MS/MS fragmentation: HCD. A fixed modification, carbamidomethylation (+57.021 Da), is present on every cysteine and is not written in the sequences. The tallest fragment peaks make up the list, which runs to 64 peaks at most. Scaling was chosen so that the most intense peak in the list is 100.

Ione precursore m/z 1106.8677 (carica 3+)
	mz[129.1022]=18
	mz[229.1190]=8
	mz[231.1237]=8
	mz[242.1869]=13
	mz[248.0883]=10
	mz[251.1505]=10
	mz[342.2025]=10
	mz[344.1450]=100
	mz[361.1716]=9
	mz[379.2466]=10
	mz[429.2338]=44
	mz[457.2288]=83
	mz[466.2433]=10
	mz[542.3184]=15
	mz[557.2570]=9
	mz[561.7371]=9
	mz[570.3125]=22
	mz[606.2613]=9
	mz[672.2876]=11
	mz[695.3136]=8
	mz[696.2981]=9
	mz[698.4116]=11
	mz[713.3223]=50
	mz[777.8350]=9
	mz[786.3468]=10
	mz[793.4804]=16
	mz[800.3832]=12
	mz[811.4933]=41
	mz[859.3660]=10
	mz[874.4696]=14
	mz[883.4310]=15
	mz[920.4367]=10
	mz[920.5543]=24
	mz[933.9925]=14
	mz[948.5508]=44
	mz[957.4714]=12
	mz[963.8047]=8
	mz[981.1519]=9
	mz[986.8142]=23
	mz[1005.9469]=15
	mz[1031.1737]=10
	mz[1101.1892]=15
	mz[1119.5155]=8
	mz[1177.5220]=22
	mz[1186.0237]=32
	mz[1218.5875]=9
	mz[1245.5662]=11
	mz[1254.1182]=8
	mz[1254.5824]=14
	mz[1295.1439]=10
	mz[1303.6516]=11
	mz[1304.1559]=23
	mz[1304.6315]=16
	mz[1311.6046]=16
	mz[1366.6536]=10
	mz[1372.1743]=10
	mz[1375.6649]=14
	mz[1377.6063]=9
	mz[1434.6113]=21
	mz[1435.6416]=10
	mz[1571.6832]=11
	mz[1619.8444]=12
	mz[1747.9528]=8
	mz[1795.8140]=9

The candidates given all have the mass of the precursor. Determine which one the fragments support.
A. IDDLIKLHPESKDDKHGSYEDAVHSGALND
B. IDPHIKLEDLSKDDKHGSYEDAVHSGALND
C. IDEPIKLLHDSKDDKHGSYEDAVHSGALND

The answer is A.

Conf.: 0.99
Peak identities: 344.15 is b3; 457.23 is b4; 713.32 is y7; 948.55 is b8; 429.23 is a4; 811.49 is b7; 1186.02 is y22^2+; 920.55 is a8; 1304.16 is b23^2+ 13C; 570.31 is b5; 1177.52 is y22-17^2+; 1434.61 is y14; 793.48 is b7-18; 1101.19 is parent-17^3+; 883.43 is y9; 542.32 is a5; 933.99 is b16-18^2+; 874.47 is b15^2+; 242.19 is int. IK; 1619.84 is b14; 672.29 is int. PESKDD; 1303.65 is b23^2+; 1571.68 is y15; 1245.57 is y23-18^2+; 698.41 is b6; 251.15 is int. LH; 379.25 is int. KLH; 248.09 is y2; 1295.14 is b23-17^2+; 342.20 is int. DLI; 1366.65 is y25-17^2+; 786.35 is y15^2+; 1372.17 is b24^2+; 1377.61 is y13; 777.84 is y15-17^2+; 1218.59 is b21^2+; 696.30 is y7-17; 361.17 is y3; 557.26 is int. PESKD; 695.31 is y7-18; 1747.95 is b15; 229.12 is b2; 1254.12 is b22^2+